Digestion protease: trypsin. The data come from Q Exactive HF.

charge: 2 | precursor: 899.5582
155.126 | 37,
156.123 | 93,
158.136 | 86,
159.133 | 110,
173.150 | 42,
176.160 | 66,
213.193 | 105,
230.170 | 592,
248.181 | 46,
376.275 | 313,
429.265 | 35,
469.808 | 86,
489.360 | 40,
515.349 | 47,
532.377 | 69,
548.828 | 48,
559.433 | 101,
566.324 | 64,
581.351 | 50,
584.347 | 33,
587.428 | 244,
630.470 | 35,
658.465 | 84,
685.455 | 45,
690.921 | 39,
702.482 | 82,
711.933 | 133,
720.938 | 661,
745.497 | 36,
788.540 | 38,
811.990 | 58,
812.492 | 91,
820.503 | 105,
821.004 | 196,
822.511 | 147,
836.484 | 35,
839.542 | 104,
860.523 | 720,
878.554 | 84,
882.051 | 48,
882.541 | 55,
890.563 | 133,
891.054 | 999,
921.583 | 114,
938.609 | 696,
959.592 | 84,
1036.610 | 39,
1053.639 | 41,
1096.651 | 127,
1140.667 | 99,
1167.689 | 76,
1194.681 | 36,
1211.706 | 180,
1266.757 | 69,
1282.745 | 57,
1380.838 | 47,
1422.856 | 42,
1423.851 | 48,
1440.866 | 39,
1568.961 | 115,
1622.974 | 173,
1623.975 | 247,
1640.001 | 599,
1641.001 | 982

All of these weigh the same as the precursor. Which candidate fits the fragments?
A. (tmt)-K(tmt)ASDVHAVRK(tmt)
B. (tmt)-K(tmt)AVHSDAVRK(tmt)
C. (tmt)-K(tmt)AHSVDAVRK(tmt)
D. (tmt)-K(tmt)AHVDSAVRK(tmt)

Candidate A. Matched fragment ions of the b and y series: 21 for A, 14 for B, 15 for C and 14 for D.

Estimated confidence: near certain
Identified fragments: 230.170 [whole tag], 376.275 [y1], 469.808 [y6²⁺], 515.349 [y2-NH3], 532.377 [y2], 548.828 [b6²⁺], 559.433 [a1], 584.347 [b7²⁺], 587.428 [b1], 630.470 [a2], 658.465 [b2], 685.455 [y4-NH3], 702.482 [y4], 711.933 [b9²⁺], 745.497 [b3], 822.511 [y5-NH3], 839.542 [y5], 860.523 [b4], 890.563 [precursor-H2O²⁺], 891.054 [precursor-NH3²⁺], 921.583 [y6-NH3], 938.609 [y6], 959.592 [b5], 1036.610 [y7-NH3], 1053.639 [y7], 1096.651 [b6], 1140.667 [y8], 1167.689 [b7], 1194.681 [y9-NH3], 1211.706 [y9], 1266.757 [b8], 1422.856 [b9], 1423.851 [b9 13C]